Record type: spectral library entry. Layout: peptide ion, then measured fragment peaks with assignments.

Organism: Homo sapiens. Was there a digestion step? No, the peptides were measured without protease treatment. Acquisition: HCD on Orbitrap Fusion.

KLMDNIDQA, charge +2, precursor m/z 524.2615
[84.044,267] Q-17 immonium
[84.080,584] K-17 immonium
[86.096,1000] L/I immonium
[88.039,106] D immonium
[90.055,126] y(1)
[92.928,60]
[101.071,217] Q immonium
[102.055,89]
[110.071,145]
[118.086,77]
[129.102,554]
[131.801,71]
[132.102,120]
[133.060,86]
[136.075,150]
[143.118,145]
[157.133,208]
[165.778,64]
[168.545,67]
[173.128,216]
[173.480,341]
[173.489,127]
[197.165,96]
[200.103,172] y(2)-18
[201.087,288] y(2)-17
[218.113,141] y(2)
[224.176,71] b(2)-18
[230.076,105] int. DN
[242.035,67]
[242.186,90] b(2)
[244.092,123] int. DQ
[256.093,117]
[302.060,101]
[316.114,189] y(3)-17
[331.102,73]
[333.139,127] y(3)
[355.216,81] b(3)-18
[359.029,95]
[368.445,76]
[373.227,158] b(3)
[415.707,114] b(7)^2+
[420.037,68]
[429.088,173]
[450.228,86]
[465.737,86]
[471.224,77] b(4)-17
[474.200,61] int. LMDN
[479.735,344] b(8)^2+
[488.255,98] b(4)
[506.741,137]
[509.731,97]
[515.257,74] prec-18^2+
[515.749,187] prec-17^2+
[552.825,69]
[560.504,66]
[572.695,81]
[585.269,183] b(5)-17
[602.297,179] b(5)
[715.380,501] b(6)
[830.408,500] b(7)
[845.516,68]
[847.438,108]
[891.872,72]
[958.472,104] b(8)
Confidence: 99%

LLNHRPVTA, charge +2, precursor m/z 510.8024
[84.044,81]
[84.081,344]
[86.096,1000] L/I immonium
[102.055,57]
[110.071,288] H immonium
[129.102,614]
[146.522,53]
[146.529,73]
[146.537,61]
[146.545,61]
[146.552,66]
[146.560,85]
[146.568,94]
[146.575,117]
[146.583,157]
[146.591,196]
[146.599,418]
[146.607,657]
[146.616,883]
[146.625,445]
[146.633,238]
[146.640,136]
[146.648,124]
[146.656,101]
[146.663,84]
[146.671,62]
[146.679,64]
[146.686,65]
[146.695,55]
[146.702,56]
[146.724,46]
[173.128,71]
[173.484,60]
[187.071,73]
[191.103,76] y(2)
[199.180,212] a(2)
[201.123,59]
[227.175,63] b(2)
[242.186,47]
[252.110,50]
[340.695,90] y(6)^2+
[342.177,75]
[390.704,104]
[397.717,145] y(7)^2+
[415.752,65] b(7)^2+
[451.680,61]
[454.762,63]
[478.768,49]
[479.269,58]
[498.267,58]
[501.768,60]
[502.205,45]
[502.291,69] prec-17^2+
[543.325,144] y(5)
[656.373,132]
[680.385,169] y(6)
[683.341,68]
[762.388,56]
[771.399,67]
[777.405,57] y(7)-17
[780.400,399]
[794.426,392] y(7)
[816.468,51]
[817.469,66]
Confidence: 99%